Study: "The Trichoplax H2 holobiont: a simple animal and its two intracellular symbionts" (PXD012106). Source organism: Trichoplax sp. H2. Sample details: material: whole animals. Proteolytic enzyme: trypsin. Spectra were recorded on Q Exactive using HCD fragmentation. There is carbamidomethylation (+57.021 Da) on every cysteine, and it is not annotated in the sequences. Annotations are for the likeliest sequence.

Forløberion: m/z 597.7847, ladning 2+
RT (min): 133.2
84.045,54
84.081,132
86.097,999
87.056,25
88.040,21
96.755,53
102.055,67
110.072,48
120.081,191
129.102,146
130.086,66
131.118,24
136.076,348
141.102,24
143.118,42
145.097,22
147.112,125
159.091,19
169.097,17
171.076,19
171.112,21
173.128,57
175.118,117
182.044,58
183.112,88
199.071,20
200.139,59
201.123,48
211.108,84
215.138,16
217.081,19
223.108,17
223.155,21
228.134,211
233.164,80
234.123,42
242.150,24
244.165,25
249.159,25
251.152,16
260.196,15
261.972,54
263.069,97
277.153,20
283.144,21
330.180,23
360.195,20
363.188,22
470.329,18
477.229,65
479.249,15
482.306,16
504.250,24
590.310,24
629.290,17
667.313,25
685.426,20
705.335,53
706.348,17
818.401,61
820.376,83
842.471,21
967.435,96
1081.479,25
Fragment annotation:
  147.112 y1
  363.188 y3
  477.229 y4
  590.310 y5
  705.335 y6
  967.435 y8
  1081.479 y9
  228.134 b2
  129.102 y1-H2O
  130.086 y1-NH3
  211.108 b2-NH3
  200.139 a2
  199.071 int SE-H2O
  217.081 int SE
  84.045 E-H2O immonium
  84.081 K-NH3 immonium
  86.097 L/I immonium
  87.056 N immonium
  88.040 D immonium
  102.055 E immonium
  120.081 F immonium
Best candidate: INFDDINSEK
Match probability: 99%
Competing matches: none found
Elemental formula: C51H79N13O20
Monoisotopic mass: 1193.5564 Da
Error: -1.3 ppm
Matched intensity: 58%
Backbone bonds with an ion: 7 of 9
Precursor neutral mass: 1193.555 Da